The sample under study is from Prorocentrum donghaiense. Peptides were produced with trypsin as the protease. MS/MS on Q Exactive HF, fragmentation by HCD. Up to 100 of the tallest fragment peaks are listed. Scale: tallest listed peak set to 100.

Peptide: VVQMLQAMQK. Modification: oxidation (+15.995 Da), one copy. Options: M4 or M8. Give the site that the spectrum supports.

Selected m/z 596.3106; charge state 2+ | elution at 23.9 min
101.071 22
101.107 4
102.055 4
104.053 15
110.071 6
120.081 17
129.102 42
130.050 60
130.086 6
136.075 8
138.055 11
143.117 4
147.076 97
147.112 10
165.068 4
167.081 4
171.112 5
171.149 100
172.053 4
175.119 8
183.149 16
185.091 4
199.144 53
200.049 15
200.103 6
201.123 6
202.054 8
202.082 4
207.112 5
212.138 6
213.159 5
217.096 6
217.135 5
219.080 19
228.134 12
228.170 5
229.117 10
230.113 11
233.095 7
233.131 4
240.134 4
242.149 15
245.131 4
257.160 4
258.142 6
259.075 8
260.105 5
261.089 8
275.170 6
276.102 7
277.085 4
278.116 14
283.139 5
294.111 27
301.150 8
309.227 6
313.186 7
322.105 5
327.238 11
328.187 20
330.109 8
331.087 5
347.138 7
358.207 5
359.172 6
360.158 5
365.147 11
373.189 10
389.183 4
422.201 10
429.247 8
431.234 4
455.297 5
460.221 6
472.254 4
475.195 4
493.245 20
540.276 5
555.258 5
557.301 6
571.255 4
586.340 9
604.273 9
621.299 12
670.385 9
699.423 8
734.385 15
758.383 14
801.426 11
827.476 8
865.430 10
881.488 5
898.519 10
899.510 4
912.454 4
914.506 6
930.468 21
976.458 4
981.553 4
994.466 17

VVQMLQAM[Oxidation]QK, modified at M8. The evidence from y4 at 493.245, y5 at 621.299 and y6 at 734.385 fits M8 and not M4.

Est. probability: 0.90
Peak annotations:
ion	m/z
y1	147.11
y2	275.17
y3	422.20
y4	493.25
y5	621.30
y6	734.39
y7	865.43
b2	199.14
y1-H2O	129.10
y1-NH3	130.09
y2-H2O	257.16
y2-NH3	258.14
y3-CH4SO	358.21
y4-CH4SO	429.25
y5-CH4SO	557.30
y5-NH3	604.27
y6-CH4SO	670.39
y7-CH4SO	801.43
y8-NH3	976.46
a2	171.15
int(LQA)	313.19
int(QAM[Oxidation])	347.14
int(VQM)	359.17
int(QML)	373.19
int(LQAM[Oxidation])	460.22
int(VQML)	472.25
int(QAM[Oxidation]Q)	475.20
Q immonium	101.07
K immonium	101.11
M immonium	104.05